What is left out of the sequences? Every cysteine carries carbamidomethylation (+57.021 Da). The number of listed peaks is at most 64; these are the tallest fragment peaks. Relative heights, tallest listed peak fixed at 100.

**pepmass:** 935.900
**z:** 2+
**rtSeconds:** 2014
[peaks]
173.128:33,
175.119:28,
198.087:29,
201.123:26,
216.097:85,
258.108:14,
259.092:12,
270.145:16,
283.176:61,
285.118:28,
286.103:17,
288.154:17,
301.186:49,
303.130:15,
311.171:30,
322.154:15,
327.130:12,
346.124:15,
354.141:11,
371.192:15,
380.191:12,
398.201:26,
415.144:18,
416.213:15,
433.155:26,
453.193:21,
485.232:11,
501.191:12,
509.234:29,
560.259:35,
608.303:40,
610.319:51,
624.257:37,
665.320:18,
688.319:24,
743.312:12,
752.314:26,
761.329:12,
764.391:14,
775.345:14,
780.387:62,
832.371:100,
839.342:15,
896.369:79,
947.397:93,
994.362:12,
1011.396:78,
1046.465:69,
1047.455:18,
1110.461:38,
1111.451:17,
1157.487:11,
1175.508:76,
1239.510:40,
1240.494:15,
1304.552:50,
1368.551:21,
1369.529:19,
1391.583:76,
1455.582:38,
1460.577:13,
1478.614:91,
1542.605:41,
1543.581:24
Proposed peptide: AGSISSEEVDGSQGNMM[Oxidation]R, 0.90; or AGSISSEEVDGSQGNM[Oxidation]MR, 0.10
These differ only in where the modification sits.
Modifications: oxidation on M17
Matched intensity: 68%
Bond coverage: 15 of 17
From protein: Biorientation of chromosomes in cell division protein 1-like 1 (BOD1L1, Q8NFC6)
Protein's organism: Homo sapiens
Observed mass: 1869.785 Da
Stretches of unproven order: A1-S3
Annotation, taking the likeliest candidate:
175.12 y1
198.09 b3-H2O
216.10 b3
270.15 int SIS-H2O
288.15 int SIS
311.17 b4-H2O
322.15 y2
346.12 int SEE
398.20 b5-H2O
416.21 b5
433.16 int SSEE
453.19 y3
485.23 b6-H2O
560.26 y5-CH4SO
624.26 y5
688.32 y6-CH4SO
743.31 b8-H2O
752.31 y6
761.33 b8
775.35 y7-CH4SO
832.37 y8-CH4SO
839.34 y7
896.37 y8
947.40 y9-CH4SO
994.36 y9-NH3
1011.40 y9
1046.47 y10-CH4SO
1110.46 y10
1175.51 y11-CH4SO
1239.51 y11
1304.55 b14
1368.55 y12
1391.58 y13-CH4SO
1455.58 y13
1478.61 y14-CH4SO
1542.61 y14

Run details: The origin of the sample is Homo sapiens. Experimental condition: clinical group: histologically normal; time: adult; material: B cells; extract: basic reversed-phase peptide fractionation; method: basic reversed-phase fractionation, LTQ Orbitrap Elite; fraction: 17. The peptides result from digestion with trypsin. MS/MS fragmentation: HCD.